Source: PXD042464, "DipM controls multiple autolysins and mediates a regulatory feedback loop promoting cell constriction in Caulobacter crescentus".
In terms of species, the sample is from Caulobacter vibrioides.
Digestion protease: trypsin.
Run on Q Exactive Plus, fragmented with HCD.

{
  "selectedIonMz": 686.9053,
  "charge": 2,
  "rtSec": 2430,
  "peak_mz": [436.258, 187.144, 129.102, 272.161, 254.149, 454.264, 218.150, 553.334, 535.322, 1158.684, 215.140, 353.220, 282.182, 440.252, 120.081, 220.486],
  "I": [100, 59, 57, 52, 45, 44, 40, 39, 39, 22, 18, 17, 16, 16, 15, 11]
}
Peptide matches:
1) TIGVKEIESVVAK | fairly high, 90%
Modified residues: none | Calculated monoisotopic mass: 1371.7973 Da | Precursor error: -0.9 ppm | Share of listed intensity explained: 53% | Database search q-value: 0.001 | From protein: ATP-dependent clp protease ATP-binding subunit ClpA (clpA, A0A0H3C9D6) | Position in protein: 432-444 | Measured neutral mass: 1371.796 Da | Order taken from the database: T1-I2, V4-V11, A12-K13
Marked peaks: 129.102 (y1-H2O), 187.144 (a2), 215.140 (b2), 218.150 (y2), 254.149 (b3-H2O), 272.161 (b3), 353.220 (b4-H2O), 1158.684 (y11)